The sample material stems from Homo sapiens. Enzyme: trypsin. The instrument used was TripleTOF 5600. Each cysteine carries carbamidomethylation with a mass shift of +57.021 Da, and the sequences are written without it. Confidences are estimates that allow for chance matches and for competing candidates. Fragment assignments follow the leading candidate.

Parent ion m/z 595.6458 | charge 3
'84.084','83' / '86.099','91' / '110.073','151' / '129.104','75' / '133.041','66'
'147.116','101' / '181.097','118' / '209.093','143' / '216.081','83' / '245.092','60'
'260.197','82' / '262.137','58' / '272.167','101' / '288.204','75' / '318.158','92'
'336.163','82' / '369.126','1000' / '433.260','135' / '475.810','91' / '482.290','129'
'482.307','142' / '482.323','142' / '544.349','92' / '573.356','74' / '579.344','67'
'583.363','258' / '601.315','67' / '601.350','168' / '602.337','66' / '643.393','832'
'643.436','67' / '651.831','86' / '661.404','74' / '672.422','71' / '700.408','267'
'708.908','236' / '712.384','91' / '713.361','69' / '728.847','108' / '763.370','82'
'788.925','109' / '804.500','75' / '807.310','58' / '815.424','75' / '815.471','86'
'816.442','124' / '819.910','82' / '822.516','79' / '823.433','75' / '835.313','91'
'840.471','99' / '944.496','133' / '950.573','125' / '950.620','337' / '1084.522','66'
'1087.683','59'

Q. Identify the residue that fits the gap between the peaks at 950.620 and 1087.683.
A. Measured gap 137.063 versus residue mass 137.059: a match to histidine (H).

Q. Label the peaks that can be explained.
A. {"y1 +K": 147.116, "y2 +L": 260.197, "y8": 950.620, "y8 2+": 475.810, "y9 +H": 1087.683, "y9 2+": 544.349, "y11 2+ +PT": 643.393, "y12 2+ +M": 708.908, "y13 2+ +C": 788.925, "b2 +(pyro)-QP": 209.093, "b3 +C": 369.126, "b7": 835.313, "b13 2+": 763.370, "b14 2+ +L": 819.910, "y1-H2O": 129.104, "y12-NH3 2+": 700.408, "a2": 181.097, "immonium L/I": 86.099, "immonium H": 110.073}

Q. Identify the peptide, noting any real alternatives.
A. (pyro)-QPCMPTHPQRPLVLK (prob. 0.99)

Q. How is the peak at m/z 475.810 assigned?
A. m/z 475.810, ion y8 2+, the last 8 residues (PQRPLVLK), charge 2+.

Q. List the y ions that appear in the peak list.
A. y1, y2, y8, y9, y11, y12 and y13.

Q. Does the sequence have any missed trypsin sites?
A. No.

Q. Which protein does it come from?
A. Signal transducer and activator of transcription 1-alpha/beta (STAT1, P42224), residues 322 to 336 (not unique: other genes encoding it, 1).